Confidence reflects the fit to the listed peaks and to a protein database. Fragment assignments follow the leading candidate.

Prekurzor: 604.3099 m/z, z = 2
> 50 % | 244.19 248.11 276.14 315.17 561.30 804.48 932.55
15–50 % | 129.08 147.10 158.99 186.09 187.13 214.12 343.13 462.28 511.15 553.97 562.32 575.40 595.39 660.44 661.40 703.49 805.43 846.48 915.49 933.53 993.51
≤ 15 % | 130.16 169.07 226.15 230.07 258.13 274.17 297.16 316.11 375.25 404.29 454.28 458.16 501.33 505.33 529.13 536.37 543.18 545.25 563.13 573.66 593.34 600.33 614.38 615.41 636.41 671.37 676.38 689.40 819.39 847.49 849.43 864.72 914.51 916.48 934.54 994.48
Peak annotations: 147.10 (y1); 244.19 (y2); 315.17 (y3); 462.28 (y4); 575.40 (y5); 703.49 (y6); 804.48 (y7); 932.55 (y8); 553.97 (y9^2+); 276.14 (b2); 404.29 (b3); 505.33 (b4); 129.08 (y1-18); 226.15 (y2-18); 297.16 (y3-18); 914.51 (y8-18); 915.49 (y8-17); 258.13 (b2-18); 248.11 (a2); 595.39 (precursor-18^2+); 805.43 (y7 isotope); 916.48 (y8-17 isotope); 933.53 (y8 isotope)
Best match: TC[Propionamide]QTQLFAPK (prob. 0.90)
Formula: C53H86N14O16S | Precursor mass error: -1.2 ppm | Share of listed intensity explained: 55% | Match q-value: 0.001 | Residues whose order the peaks leave open: none

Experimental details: For digestion, trypsin was used. Instrument: Orbitrap Fusion (fragmentation by HCD). Low-resolution MS/MS; allow 0.5 m/z on fragment masses.